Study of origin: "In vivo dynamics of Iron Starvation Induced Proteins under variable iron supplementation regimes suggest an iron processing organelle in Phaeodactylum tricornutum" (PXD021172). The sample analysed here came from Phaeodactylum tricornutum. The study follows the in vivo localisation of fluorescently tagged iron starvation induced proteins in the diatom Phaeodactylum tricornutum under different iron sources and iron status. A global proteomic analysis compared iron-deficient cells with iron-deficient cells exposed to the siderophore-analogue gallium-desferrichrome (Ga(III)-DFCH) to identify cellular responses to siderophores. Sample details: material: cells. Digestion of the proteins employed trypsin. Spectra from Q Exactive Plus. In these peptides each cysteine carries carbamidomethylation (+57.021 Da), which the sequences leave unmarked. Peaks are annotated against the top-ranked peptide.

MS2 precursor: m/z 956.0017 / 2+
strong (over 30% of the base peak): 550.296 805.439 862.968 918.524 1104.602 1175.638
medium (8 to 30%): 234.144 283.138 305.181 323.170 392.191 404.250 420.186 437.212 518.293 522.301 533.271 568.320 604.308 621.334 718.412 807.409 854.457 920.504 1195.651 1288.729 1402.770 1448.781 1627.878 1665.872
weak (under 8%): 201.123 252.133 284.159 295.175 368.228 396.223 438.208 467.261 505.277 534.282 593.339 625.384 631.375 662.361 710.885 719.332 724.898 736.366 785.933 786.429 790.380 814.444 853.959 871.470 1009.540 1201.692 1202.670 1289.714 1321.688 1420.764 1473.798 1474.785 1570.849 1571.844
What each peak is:
y2+ +SK	234.144
y3+ +A	305.181
y4+ +V	404.250
y5+ +N	518.293
y6+ +L	631.375
y7+ +S	718.412
y8+ +S	805.439
y9+ +L	918.524
y10+ +W	1104.602
y11+ +A	1175.638
y12+ +I	1288.729
y13+ +N	1402.770
y14+ +A	1473.798
y15+ +P	1570.849
y15++	785.933
y16+ +G	1627.878
y16++	814.444
y17++ +P	862.968
b8+	736.366
y17-H2O++	853.959
y17-NH3++	854.457
b5-H2O+	420.186
b8-NH3+	719.332
b9-NH3+	790.380
int(LS)	201.123
int(PGP)	252.133
int(PAN)	283.138
int(APGP)	323.170
int(PANI)	396.223
int(PGPAN)	437.212
int(PANIA)	467.261
int(PGPANI)	550.296
y15++ 13C	786.429
y15+ 13C	1571.844
Proposed peptides:
* DAPGPANIAWLSSLNVASK [secure]
Modifications: none
Formula: C85H135N23O27
Monoisotopic mass: 1909.9898 Da
Error: -0.5 ppm
Share of listed intensity explained: 73%
Bond coverage: 16 of 18
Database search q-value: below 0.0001
Taxon: Phaeodactylum tricornutum
Order taken from the database: D1-A2, S18-K19